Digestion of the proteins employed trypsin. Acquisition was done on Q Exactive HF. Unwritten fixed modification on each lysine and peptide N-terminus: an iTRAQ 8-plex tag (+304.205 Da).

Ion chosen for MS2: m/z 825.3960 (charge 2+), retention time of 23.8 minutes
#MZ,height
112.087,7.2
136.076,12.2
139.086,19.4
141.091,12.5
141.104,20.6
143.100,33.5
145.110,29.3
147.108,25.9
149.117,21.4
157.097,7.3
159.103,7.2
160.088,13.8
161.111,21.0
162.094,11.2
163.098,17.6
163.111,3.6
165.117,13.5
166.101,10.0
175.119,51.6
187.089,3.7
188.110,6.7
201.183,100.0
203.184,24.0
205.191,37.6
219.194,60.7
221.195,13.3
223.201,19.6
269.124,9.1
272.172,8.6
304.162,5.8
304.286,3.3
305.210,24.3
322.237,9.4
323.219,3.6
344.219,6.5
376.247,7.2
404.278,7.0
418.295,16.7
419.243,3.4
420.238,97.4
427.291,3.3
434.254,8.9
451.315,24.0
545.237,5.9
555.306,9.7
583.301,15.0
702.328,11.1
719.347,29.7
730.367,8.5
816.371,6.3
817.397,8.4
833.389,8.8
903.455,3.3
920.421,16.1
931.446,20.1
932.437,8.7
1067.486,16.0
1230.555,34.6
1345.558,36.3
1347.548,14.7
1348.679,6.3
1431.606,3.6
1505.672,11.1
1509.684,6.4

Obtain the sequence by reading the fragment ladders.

Precursor m/z = 825.3960, charge = 2+, neutral mass = 1648.777 Da.

y ladder, starting at 19.018 for water plus a proton, read from the C-terminus:
y1 175.119: +156.101 = R
y2 304.162: +129.043 = E
y(n) 719.347: +415.185 = unidentified residues
y(n) 833.389: +114.042 = N
y(n) 920.421: +87.032 = S
y(n) 1067.486: +147.065 = F
y(n) 1230.555: +163.069 = Y
From the final y ion to the full peptide (MH+): 419.23 = D with the terminal +304.21

b series, read from the N-terminus, starting from a proton (1.007):
b1 420.238: +419.231 = D with the terminal +304.21
b2 583.301: +163.063 = Y
b3 730.367: +147.066 = F
b4 817.397: +87.030 = S
b5 931.446: +114.049 = N

Partial sequence: DYFSN{415.185}ER.

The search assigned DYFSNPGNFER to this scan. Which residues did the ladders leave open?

- PGNF: calculated 415.186, observed 415.185
The whole peptide comes to 1648.779 Da, against 1648.777 measured.

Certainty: 99%
Explained peaks:
112.087  Imm-R-NH3
136.076  Imm-Y
175.119  y(1)
269.124  internal NPG
304.162  y(2)
305.210  cleaved tag
420.238  b(1)
545.237  internal PGNFE
555.306  a(2)
583.301  b(2)
702.328  y(6)-NH3
719.347  y(6)
730.367  b(3)
816.371  y(7)-NH3
817.397  b(4)
833.389  y(7)
903.455  a(5)
920.421  y(8)
931.446  b(5)
1067.486  y(9)
1230.555  y(10)